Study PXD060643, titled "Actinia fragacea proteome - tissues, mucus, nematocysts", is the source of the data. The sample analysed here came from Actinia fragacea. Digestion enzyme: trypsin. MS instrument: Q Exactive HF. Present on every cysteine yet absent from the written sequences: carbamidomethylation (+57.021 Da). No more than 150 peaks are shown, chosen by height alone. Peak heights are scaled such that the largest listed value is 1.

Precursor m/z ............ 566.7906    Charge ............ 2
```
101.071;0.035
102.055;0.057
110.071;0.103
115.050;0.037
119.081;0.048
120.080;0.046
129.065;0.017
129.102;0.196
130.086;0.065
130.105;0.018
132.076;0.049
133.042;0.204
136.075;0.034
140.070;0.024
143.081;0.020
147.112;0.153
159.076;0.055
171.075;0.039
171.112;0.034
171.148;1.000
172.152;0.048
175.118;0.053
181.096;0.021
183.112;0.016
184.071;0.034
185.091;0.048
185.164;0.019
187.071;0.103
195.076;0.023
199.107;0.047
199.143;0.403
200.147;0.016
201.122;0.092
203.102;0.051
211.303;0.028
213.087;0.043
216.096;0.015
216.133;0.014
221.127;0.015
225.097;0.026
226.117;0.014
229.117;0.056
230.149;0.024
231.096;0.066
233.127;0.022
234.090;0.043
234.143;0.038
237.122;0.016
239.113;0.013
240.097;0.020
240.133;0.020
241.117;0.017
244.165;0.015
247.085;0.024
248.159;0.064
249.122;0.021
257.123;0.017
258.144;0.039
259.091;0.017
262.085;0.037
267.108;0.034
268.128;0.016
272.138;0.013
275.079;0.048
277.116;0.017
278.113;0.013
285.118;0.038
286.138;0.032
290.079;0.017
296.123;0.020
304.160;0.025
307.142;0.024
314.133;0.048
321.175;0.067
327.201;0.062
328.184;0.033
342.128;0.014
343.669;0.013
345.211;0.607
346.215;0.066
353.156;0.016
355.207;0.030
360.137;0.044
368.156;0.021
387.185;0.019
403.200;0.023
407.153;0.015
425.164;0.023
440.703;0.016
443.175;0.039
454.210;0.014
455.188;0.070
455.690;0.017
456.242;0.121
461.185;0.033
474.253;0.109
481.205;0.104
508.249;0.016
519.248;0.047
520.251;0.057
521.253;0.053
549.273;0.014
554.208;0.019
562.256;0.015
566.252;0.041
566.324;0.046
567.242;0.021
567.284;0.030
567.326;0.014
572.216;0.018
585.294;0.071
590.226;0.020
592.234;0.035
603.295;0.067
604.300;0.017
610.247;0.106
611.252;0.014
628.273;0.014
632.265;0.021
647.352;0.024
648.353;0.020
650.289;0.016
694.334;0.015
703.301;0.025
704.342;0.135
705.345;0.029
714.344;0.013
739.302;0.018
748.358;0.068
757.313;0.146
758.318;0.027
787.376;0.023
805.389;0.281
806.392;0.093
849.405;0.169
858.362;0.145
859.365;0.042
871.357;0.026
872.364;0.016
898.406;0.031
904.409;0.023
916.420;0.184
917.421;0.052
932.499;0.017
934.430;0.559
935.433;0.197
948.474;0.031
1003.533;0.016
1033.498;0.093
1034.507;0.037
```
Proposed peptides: {"VVETTEEPTK": "99%"}
Formula: C48H81N11O20
Calculated mass: 1131.5659 Da
Protein match: Alpha-adducin-like (LOC116291292, A0A6P8HNR1)
Fragment ions:
m/z 147.112: y1
m/z 248.159: y2
m/z 345.211: y3
m/z 474.253: y4
m/z 603.295: y5
m/z 704.342: y6
m/z 805.389: y7
m/z 403.200: y7++
m/z 934.430: y8
m/z 1033.498: y9
m/z 199.143: b2
m/z 328.184: b3
m/z 129.102: y1-H2O
m/z 130.086: y1-NH3
m/z 230.149: y2-H2O
m/z 327.201: y3-H2O
m/z 456.242: y4-H2O
m/z 343.669: y6-H2O++
m/z 787.376: y7-H2O
m/z 916.420: y8-H2O
m/z 508.249: y9-H2O++
m/z 171.148: a2
m/z 171.112: internal-PT-CO
m/z 181.096: internal-PT-H2O
m/z 185.091: internal-TT-H2O
m/z 199.107: internal-PT
m/z 201.122: internal-VE-CO
m/z 203.102: internal-TT
m/z 213.087: internal-ET-H2O
m/z 229.117: internal-VE
m/z 231.096: internal-ET
m/z 259.091: internal-EE
m/z 342.128: internal-TEE-H2O
m/z 360.137: internal-TEE
m/z 461.185: internal-ETTE
m/z 102.055: immonium E
m/z 130.105: y1-H2O iso1
m/z 172.152: a2 iso1
m/z 200.147: b2 iso1
m/z 346.215: y3 iso1
m/z 604.300: y5 iso1
m/z 705.345: y6 iso1
m/z 806.392: y7 iso1
m/z 917.421: y8-H2O iso1
m/z 935.433: y8 iso1
m/z 1034.507: y9 iso1